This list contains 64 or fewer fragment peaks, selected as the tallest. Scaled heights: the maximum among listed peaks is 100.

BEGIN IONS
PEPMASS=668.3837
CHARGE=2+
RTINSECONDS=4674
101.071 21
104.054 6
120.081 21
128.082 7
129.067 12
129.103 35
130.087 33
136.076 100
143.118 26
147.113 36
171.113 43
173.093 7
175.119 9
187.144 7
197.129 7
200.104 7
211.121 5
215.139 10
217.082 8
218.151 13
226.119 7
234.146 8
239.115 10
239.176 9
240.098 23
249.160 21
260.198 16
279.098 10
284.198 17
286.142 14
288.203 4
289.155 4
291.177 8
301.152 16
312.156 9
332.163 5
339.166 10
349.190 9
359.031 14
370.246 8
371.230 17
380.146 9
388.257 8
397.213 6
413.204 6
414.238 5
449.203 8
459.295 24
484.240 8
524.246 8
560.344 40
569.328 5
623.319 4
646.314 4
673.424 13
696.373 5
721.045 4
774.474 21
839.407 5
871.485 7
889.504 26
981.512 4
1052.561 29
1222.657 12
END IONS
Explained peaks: y1 (147.113), y2 (260.198), y3 (388.257), y4 (459.295), y5 (560.344), y6 (673.424), y7 (774.474), y8 (889.504), y9 (1052.561), b2 (171.113), b3 (284.198), y1-H2O (129.103), y1-NH3 (130.087), y3-H2O (370.246), y3-NH3 (371.230), y8-H2O (871.485), a2 (143.118), int TA (173.093), int TI-CO (187.144), int TI-H2O (197.129), int AQ (200.104), int TI (215.139), int DT (217.082), int YD (279.098), int TAQ (301.152), int YDT (380.146), int ITAQ (414.238), int GLYD (449.203), imm. Q (101.071), imm. Y (136.076)
Hits:
  IGLYDTITAQLK | very strong, 99%
Elemental formula: C61H102N14O19 | Theoretical neutral mass: 1334.7446 Da | Precursor error: +6.2 ppm | Matched intensity: 68% | Bonds covered: 10 of 11 | Protein: Alcohol dehydrogenase iron-type/glycerol dehydrogenase GldA domain-containing protein (HMPREF9195_02382, A0AA87TDX6) | Residues: 45-56 | Observed mass: 1334.753 Da | Stretches of unproven order: I1-G2

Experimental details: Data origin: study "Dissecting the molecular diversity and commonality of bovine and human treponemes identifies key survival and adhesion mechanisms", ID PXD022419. Conditions of this sample: organism: Treponema sp. T19; material: cell pellet. Protease: trypsin. The instrument used was Q Exactive.